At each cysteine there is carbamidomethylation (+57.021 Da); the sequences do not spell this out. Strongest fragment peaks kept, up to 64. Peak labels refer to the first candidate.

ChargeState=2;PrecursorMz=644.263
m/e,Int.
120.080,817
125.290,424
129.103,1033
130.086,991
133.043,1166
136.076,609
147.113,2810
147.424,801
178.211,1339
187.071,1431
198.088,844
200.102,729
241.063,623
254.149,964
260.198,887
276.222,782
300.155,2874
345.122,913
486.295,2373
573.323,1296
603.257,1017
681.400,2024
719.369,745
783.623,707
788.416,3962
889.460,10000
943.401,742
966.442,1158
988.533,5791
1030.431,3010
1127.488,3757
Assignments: y1+ = 147.11; y2+ = 260.20; y7+ = 943.40; y8+ = 1030.43; y9+ = 1127.49; b3+ = 345.12; y1-H2O+ = 129.10; y1-NH3+ = 130.09; y6-CH4SO+ = 719.37; a1+ = 133.04; imm(F) = 120.08
Assignment: CPSCM(+15.99)DNFLK
P(correct): 99%
Lower-ranked matches: none found
Modified residues: oxidation on M5
Bonds covered: 5 of 9
Protein: NPC intracellular cholesterol transporter 1 isoform X1 (LOC113497190, A0A7E5VWB4)
Species: Trichoplusia ni
Observed mass: 1286.511 Da
Order not fixed by the main ion series: C4-F8

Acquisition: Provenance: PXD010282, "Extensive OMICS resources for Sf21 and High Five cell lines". Organisms in this study: Spodoptera frugiperda and Trichoplusia ni. Conditions of this sample: strain: High Five; material: cells; extract: tryptic peptides, high pH reversed-phase prefractionated; method: MaxQuant Andromeda peak list, HCD FTMS. The digestion used trypsin. The peak lists were processed by MaxQuant, which moves fragments of known charge to their 1+ m/z.